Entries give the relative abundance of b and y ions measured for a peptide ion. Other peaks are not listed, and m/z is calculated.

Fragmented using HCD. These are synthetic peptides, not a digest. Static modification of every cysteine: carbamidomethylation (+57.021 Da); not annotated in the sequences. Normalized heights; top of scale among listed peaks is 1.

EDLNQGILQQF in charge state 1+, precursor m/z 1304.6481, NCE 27
166.09(0.07) [y1] 245.08(0.04) [b2] 294.14(0.41) [y2]
358.16(0.08) [b3] 422.20(0.24) [y3] 472.20(0.15) [b4]
535.29(0.24) [y4] 600.26(0.33) [b5] 648.37(0.07) [y5]
657.28(0.64) [b6] 705.39(0.20) [y6] 770.37(1.00) [b7]
833.45(0.23) [y7] 883.45(0.57) [b8] 947.49(0.09) [y8]
1011.51(0.35) [b9] 1060.58(0.02) [y9] 1139.57(0.25) [b10]

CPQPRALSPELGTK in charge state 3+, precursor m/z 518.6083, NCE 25
147.11(0.14) [y1] 258.09(0.07) [b2] 322.68(0.18) [y6++]
366.20(0.07) [y7++] 386.15(0.14) [b3] 412.22(0.07) [b7++]
418.27(0.11) [y4] 455.73(0.07) [b8++] 568.78(0.11) [b10++]
584.84(1.00) [y11++] 625.32(0.07) [b11++] 644.36(0.32) [y6]
648.87(0.57) [y12++] 653.83(0.07) [b12++] 697.39(0.57) [y13++]
731.39(0.14) [y7] 910.46(0.04) [b8]

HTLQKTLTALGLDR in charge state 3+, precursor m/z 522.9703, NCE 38
175.12(0.59) [y1] 239.11(0.52) [b2] 352.20(0.13) [b3]
355.20(0.10) [b6++] 403.23(0.09) [y3] 411.75(0.03) [b7++]
460.25(0.85) [y4] 480.26(0.27) [b4] 544.33(0.01) [y10++]
554.33(0.05) [b10++] 573.34(0.73) [y5] 608.35(0.12) [b5]
644.37(0.76) [y6] 709.40(0.04) [b6] 745.42(1.00) [y7]
858.50(0.40) [y8] 923.53(0.02) [b8] 959.55(0.24) [y9]
1087.65(0.08) [y10]

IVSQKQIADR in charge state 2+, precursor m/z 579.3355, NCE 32
175.12(0.22) [y1] 213.16(0.29) [b2] 290.15(0.05) [y2]
300.19(0.07) [b3] 361.18(0.14) [y3] 365.71(0.08) [y6++]
428.25(0.01) [b4] 429.74(0.03) [y7++] 473.26(0.82) [y8++]
474.27(0.18) [y4] 522.79(0.41) [y9++] 556.35(0.02) [b5]
602.33(0.37) [y5] 684.40(0.05) [b6] 730.42(0.37) [y6]
797.49(0.02) [b7] 858.48(0.13) [y7] 945.51(1.00) [y8]
983.55(0.03) [b9] 1044.58(0.06) [y9]

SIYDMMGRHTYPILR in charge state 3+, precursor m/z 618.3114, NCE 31
175.12(0.08) [y1] 201.12(0.14) [b2] 249.67(0.01) [y4++]
288.20(0.02) [y2] 401.29(0.02) [y3] 479.21(0.02) [b4]
498.34(0.07) [y4] 556.82(0.06) [y9++] 622.34(0.08) [y10++]
661.40(0.03) [y5] 678.30(0.01) [b11++] 687.86(0.21) [y11++]
745.37(0.29) [y12++] 762.45(0.03) [y6] 826.91(1.00) [y13++]
899.51(0.02) [y7]

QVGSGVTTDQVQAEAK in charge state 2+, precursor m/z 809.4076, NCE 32
147.11(0.10) [y1] 218.15(0.28) [y2] 228.13(0.29) [b2]
285.16(0.09) [b3] 347.19(0.10) [y3] 372.19(0.03) [b4]
418.23(0.32) [y4] 429.21(0.07) [b5] 528.28(0.14) [b6]
546.29(0.36) [y5] 629.33(0.01) [b7] 645.36(0.19) [y6]
667.33(0.01) [y13++] 773.42(0.22) [y7] 845.40(0.05) [b9]
888.44(0.28) [y8] 973.46(0.03) [b10] 989.49(0.40) [y9]
1072.53(0.05) [b11] 1090.54(1.00) [y10] 1189.61(0.11) [y11]
1246.63(0.22) [y12] 1333.66(0.11) [y13] 1390.68(0.55) [y14]
1489.75(0.01) [y15]

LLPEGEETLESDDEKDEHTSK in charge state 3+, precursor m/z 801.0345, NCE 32
147.11(0.11) [y1] 227.18(0.32) [b2] 234.14(0.23) [y2]
335.19(0.30) [y3] 422.71(0.06) [y7++] 472.25(0.21) [y4]
487.23(0.15) [y8++] 544.75(0.09) [y9++] 601.29(0.26) [y5]
645.78(0.15) [y11++] 710.30(0.13) [y12++] 716.32(0.28) [y6]
766.84(0.13) [y13++] 768.38(0.04) [b7] 817.36(0.25) [y14++]
844.42(0.15) [y7] 881.88(0.23) [y15++] 900.90(0.06) [b16++]
946.41(0.08) [y16++] 973.46(0.17) [y8] 974.92(0.91) [y17++]
1039.44(0.42) [y18++] 1087.96(0.83) [y19++] 1088.49(1.00) [y9]
1203.51(0.15) [y10] 1290.54(0.30) [y11] 1419.59(0.23) [y12]
1532.67(0.09) [y13] 1633.72(0.06) [y14]

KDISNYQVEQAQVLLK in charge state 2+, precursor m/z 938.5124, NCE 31
147.11(0.76) [y1] 244.13(0.44) [b2] 260.20(0.98) [y2]
357.21(0.56) [b3] 373.28(0.83) [y3] 444.25(0.20) [b4]
472.35(0.50) [y4] 474.74(0.11) [b8++] 539.26(0.30) [b9++]
558.29(0.20) [b5] 600.41(0.30) [y5] 603.29(0.40) [b10++]
638.81(0.74) [b11++] 671.45(0.43) [y6] 702.84(0.53) [b12++]
721.35(0.51) [b6] 752.38(0.50) [b13++] 799.50(0.31) [y7]
808.92(0.07) [b14++] 849.41(0.60) [b7] 874.46(0.14) [y15++]
928.55(1.00) [y8] 948.48(0.79) [b8] 1027.61(0.80) [y9]
1077.52(0.58) [b9] 1155.67(0.76) [y10] 1205.58(0.28) [b10]
1276.62(0.56) [b11] 1318.74(0.63) [y11] 1404.68(0.41) [b12]
1432.78(0.29) [y12] 1503.74(0.32) [b13] 1519.81(0.61) [y13]
1616.83(0.22) [b14] 1632.90(0.18) [y14] 1729.91(0.09) [b15]
1747.92(0.18) [y15]

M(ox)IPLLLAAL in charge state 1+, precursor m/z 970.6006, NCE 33
261.13(0.88) [b2] 358.18(0.35) [b3] 471.26(1.00) [b4]
584.35(0.94) [b5] 697.43(0.22) [b6] 710.48(0.27) [y7]
768.47(0.12) [b7] 839.51(0.12) [b8]

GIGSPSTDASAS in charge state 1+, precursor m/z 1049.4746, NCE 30
228.13(0.05) [b3] 264.12(0.05) [y3] 315.17(0.12) [b4]
412.22(0.06) [b5] 499.25(0.11) [b6] 551.23(0.10) [y6]
600.30(0.07) [b7] 715.33(0.10) [b8] 735.32(1.00) [y8]
786.36(0.11) [b9] 822.35(0.10) [y9] 873.39(0.06) [b10]
879.37(0.08) [y10] 944.43(0.07) [b11]

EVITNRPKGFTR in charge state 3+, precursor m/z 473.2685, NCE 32
175.12(0.07) [y1] 229.12(0.08) [b2] 353.21(0.02) [y6++]
423.24(0.01) [y3] 431.26(0.05) [y7++] 480.26(0.08) [y4]
488.28(0.24) [y8++] 538.80(0.91) [y9++] 595.34(1.00) [y10++]
608.35(0.01) [y5] 644.88(0.06) [y11++] 705.40(0.11) [y6]

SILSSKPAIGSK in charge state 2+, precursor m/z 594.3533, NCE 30
147.11(0.06) [y1] 201.12(0.76) [b2] 234.14(0.06) [y2]
291.17(0.15) [y3] 314.21(0.18) [b3] 394.24(0.05) [y8++]
401.24(0.07) [b4] 404.25(0.06) [y4] 437.75(0.30) [y9++]
494.30(1.00) [y10++] 550.84(0.09) [y11++] 572.34(0.51) [y6]
616.37(0.01) [b6] 700.44(0.15) [y7] 787.47(0.29) [y8]
874.50(0.81) [y9] 897.54(0.03) [b9] 954.56(0.01) [b10]
987.58(0.67) [y10] 1041.59(0.01) [b11]

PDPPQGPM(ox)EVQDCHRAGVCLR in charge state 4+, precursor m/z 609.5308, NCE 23
213.09(0.26) [b2] 310.14(0.05) [b3] 490.91(0.05) [y12+++]
535.25(0.14) [b5] 564.78(0.06) [y9++] 592.27(0.12) [b6]
611.27(0.02) [b16+++] 615.28(0.24) [y15+++] 622.29(0.14) [y10++]
634.29(0.29) [y16+++] 675.36(0.06) [y6] 676.98(0.03) [y17+++]
686.32(0.38) [y11++] 689.33(0.03) [b7] 709.33(0.23) [y18+++]
735.86(0.09) [y12++] 741.68(1.00) [y19+++] 780.02(0.11) [y20+++]
800.38(0.14) [y13++] 873.90(0.03) [y14++] 950.93(0.03) [y16++]
965.40(0.03) [b9] 1064.47(0.02) [b10]